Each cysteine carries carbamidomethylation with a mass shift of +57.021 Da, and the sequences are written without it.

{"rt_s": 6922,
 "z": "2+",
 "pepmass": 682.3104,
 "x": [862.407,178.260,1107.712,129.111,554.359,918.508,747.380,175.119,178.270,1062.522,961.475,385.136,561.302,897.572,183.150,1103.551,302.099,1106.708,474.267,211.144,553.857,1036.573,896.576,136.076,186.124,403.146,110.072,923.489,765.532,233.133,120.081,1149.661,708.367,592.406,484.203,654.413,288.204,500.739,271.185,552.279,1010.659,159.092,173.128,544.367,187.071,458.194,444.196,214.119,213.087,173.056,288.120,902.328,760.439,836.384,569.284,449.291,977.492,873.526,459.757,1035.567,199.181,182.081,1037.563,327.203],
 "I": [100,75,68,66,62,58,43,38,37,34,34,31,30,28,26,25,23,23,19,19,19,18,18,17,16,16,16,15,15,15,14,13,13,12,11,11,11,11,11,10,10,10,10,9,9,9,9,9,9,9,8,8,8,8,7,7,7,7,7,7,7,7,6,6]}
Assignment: DGETVDWSGELR
Est. probability: 99%
Chemical formula: C57H86N16O23 | Error: +0.8 ppm | Protein match: Probable oxidoreductase protein (RHE_CH03117, Q2K5K3) | Location: 145-156 | Precursor neutral mass: 1362.606 Da | Order taken from the database: D1-G2, G9-E10
Annotated peaks:
- 159.092: imm(W)
- 173.056: b2+
- 175.119: y1+
- 288.120: internal-GET
- 288.204: y2+
- 302.099: b3+
- 385.136: b4-H2O+
- 403.146: b4+
- 474.267: y4+
- 484.203: b5-H2O+
- 561.302: y5+
- 747.380: y6+
- 862.407: y7+
- 961.475: y8+
- 1062.522: y9+

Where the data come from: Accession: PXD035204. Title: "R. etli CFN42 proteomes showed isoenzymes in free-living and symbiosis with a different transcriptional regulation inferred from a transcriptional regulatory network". This one is from Rhizobium etli CFN 42. Sample details: strain: CFN42; material: free-living cells; setting: free-living culture; time: 6 h growth; medium: minimal medium with ammonium chloride and succinate. enzyme=trypsin. Spectra were recorded on LTQ using HCD fragmentation.